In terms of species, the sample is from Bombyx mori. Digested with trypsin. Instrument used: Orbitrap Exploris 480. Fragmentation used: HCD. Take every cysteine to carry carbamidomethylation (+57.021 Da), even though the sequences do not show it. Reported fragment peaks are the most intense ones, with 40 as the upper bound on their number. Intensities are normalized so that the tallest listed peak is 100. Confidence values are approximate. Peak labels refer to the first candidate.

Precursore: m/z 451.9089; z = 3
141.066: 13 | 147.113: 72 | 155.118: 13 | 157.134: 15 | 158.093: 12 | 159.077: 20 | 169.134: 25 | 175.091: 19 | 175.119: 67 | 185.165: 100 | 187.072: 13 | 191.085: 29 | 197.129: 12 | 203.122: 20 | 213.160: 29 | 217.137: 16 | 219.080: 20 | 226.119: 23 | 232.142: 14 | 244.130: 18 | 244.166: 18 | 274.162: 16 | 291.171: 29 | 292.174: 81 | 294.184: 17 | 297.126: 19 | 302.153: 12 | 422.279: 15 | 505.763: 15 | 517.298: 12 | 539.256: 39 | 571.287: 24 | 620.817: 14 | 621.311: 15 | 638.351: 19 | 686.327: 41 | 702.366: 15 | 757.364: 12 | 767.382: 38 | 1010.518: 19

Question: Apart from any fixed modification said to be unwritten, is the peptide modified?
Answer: No, none to report.

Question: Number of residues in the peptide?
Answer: 11 residues long.

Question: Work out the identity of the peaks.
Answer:
147.113: y_1+
185.165: a_2+
213.160: b_2+
294.184: y_2+
422.279: y_3+
505.763: y_8++
571.287: y_9++
620.817: y_10++
638.351: y_5+
1010.518: y_8+

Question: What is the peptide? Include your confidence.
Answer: LVMDKETDKFK 99%